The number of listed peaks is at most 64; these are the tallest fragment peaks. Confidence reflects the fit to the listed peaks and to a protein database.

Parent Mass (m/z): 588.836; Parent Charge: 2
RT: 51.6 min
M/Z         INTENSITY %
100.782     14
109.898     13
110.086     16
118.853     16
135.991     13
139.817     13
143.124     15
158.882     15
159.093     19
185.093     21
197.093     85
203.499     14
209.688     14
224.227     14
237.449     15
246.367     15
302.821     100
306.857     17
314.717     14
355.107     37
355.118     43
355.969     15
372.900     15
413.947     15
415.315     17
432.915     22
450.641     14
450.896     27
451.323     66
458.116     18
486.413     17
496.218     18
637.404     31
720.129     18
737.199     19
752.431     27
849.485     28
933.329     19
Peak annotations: 451.323: y1 +K(tmtpro), 637.404: y2 +W, 752.431: y3 +D, 849.485: y4 +P, 197.093: b2-H2O, 159.093: W immonium
Rank 1: (ac)-TAIPDWK(tmtpro)
How sure: very high, 98%
Calculated mass: 1175.6511 Da
Matched intensity: 28%
Bonds covered: 4 of 6
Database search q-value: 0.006
Taxon: Mus musculus
Residues whose order the peaks leave open: T1-I3

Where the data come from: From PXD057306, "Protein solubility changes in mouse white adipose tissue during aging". Species sampled: Mus musculus. Sample conditions: run type: fraction series; material: white adipose tissue; fraction: basic pH reverse phase fraction 26. Protein digestion was performed with trypsin. The fragmentation method was HCD, and the measurements were made on Q Exactive HF.